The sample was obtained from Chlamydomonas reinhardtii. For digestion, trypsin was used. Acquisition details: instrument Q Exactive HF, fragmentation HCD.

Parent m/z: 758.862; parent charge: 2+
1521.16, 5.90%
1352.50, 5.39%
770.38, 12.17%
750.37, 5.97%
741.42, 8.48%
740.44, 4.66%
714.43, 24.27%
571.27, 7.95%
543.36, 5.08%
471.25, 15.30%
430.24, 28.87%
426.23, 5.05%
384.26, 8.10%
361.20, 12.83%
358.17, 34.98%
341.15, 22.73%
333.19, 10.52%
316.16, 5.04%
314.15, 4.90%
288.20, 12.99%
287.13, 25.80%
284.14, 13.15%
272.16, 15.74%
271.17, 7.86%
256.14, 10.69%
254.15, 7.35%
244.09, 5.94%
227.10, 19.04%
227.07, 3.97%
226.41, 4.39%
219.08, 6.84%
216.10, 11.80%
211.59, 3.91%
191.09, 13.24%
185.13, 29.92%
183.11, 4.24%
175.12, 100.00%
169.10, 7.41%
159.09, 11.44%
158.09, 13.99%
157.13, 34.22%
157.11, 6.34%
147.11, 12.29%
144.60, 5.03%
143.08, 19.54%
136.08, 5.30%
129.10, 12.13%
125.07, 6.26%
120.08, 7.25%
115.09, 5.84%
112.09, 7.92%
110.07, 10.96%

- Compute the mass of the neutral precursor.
  1515.709 Da; that is (m/z − 1.00728) times 2.

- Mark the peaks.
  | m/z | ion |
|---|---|
| 147.11 | y1 |
| 333.19 | y2 |
| 430.24 | y3 |
| 770.38 | y6 |
| 185.13 | b2 |
| 272.16 | b3 |
| 129.10 | y1-H2O |
| 316.16 | y2-NH3 |
| 254.15 | b3-H2O |
| 157.13 | a2 |
| 341.15 | int PEN |
| 159.09 | immonium W |

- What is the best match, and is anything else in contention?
  1. ALSMQDTPENPWK | near certain

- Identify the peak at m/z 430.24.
  At m/z 430.24 the ion is y3, which denotes the last 3 residues (PWK), charge 1+.

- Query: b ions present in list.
  b2 and b3.

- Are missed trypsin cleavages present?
  The peptide contains none.

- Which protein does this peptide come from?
  Dynein beta chain, flagellar outer arm (ODA4, Q39565), residues 399 to 411 (shared; other genes: 1).